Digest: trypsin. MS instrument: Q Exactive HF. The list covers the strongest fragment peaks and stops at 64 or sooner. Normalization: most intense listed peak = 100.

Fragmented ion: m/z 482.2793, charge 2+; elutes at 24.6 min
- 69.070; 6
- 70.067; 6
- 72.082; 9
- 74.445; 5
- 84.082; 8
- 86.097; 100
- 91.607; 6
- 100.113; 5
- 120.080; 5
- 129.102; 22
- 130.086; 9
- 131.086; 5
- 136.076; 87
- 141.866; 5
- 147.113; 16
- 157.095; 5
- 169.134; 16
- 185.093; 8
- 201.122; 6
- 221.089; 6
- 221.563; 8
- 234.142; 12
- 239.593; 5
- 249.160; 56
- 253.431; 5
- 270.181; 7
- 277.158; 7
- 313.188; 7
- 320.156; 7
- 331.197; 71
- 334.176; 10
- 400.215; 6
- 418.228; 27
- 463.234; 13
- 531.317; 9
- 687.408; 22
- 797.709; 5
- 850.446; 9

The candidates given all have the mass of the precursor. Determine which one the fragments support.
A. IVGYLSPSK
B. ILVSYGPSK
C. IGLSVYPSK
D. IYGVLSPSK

The answer is D.

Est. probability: 0.99
Assigned peaks: Imm-L/I (86.097); Imm-Y (136.076); y3 (331.197); a2 (249.160); y4 (418.228); y7 (687.408); y1-H2O (129.102); y1 (147.113); y2 (234.142); b3 (334.176); y1-NH3 (130.086); y5 (531.317); Imm-V (72.082); internal-SP (185.093); Imm-K-NH3 (84.082); b2 (277.158); y3-H2O (313.188); internal-GVL (270.181); internal-LS (201.122); Imm-P (70.067); y4-H2O (400.215)